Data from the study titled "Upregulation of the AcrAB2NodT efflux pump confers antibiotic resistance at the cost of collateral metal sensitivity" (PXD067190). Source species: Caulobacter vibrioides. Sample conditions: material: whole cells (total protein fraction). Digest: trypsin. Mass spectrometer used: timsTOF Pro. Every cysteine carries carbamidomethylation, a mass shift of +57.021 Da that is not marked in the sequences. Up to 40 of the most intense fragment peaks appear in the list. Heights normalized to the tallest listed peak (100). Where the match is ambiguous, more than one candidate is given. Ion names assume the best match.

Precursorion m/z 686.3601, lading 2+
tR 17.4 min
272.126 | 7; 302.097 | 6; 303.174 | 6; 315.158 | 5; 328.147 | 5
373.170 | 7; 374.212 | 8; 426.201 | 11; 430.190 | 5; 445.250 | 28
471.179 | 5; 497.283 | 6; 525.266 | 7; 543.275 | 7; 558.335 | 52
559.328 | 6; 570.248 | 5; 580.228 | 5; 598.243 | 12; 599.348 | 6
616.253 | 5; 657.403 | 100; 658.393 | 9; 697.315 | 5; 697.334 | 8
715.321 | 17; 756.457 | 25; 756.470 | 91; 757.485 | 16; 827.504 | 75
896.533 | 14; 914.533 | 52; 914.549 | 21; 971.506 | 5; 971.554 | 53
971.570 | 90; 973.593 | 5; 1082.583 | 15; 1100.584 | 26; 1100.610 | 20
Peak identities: 303.174 y3; 374.212 y4; 445.250 y5; 558.335 y6; 657.403 y7; 756.470 y8; 827.504 y9; 914.549 y10; 971.570 y11; 1100.610 y12; 272.126 b3; 616.253 b7; 715.321 b8; 896.533 y10-H2O; 1082.583 y12-H2O; 598.243 b7-H2O; 697.315 b8-H2O; 373.170 internal VEGS
Rank 1: GDVEGSAVVLAAGAR
Conf.: confident, 99%
Other contenders: none found
Chemical formula: C57H98N18O21; Share of listed intensity explained: 67%; Neutral mass: 1370.706 Da; Order taken from the database: G1-V3, G13-R15